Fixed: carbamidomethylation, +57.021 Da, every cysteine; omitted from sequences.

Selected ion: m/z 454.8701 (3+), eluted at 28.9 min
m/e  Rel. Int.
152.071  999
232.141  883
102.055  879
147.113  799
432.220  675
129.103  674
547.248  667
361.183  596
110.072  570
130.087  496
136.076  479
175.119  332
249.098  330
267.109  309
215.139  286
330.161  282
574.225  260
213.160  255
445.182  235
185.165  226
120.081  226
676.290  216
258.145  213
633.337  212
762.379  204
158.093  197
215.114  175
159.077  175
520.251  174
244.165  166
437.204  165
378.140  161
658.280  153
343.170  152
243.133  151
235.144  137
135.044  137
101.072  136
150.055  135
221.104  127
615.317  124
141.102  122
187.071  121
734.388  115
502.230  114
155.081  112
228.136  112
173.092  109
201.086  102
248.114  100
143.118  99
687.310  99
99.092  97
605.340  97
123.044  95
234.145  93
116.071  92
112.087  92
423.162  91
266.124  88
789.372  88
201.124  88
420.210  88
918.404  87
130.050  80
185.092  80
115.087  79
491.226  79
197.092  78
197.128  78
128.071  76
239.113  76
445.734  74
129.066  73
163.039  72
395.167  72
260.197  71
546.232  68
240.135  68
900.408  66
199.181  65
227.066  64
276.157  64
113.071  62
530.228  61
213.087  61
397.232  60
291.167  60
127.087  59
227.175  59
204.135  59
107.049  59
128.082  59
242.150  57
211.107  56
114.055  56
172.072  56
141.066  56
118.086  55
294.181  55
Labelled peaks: Q immonium 101.072, E immonium 102.055, H immonium 110.072, R-NH3 immonium 112.087, Y immonium 136.076, y1-NH3 158.093, y1 175.119, y2-NH3 215.114, y2 232.141, y3-H2O 343.170, y3 361.183, y4 432.220, b3 445.182, a4 546.232, y5 547.248, b4 574.225, y6-H2O 658.280, y6 676.290, b5 687.310, y7 789.372, y8-H2O 900.408
Candidate peptides:
1) YQH(+15.99)ELEDAEGR | 70%

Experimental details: Organisms in this study: Caenorhabditis elegans and Homo sapiens. Enzyme used for proteolysis: trypsin. Mass spectrometer Q Exactive HF, fragmentation HCD.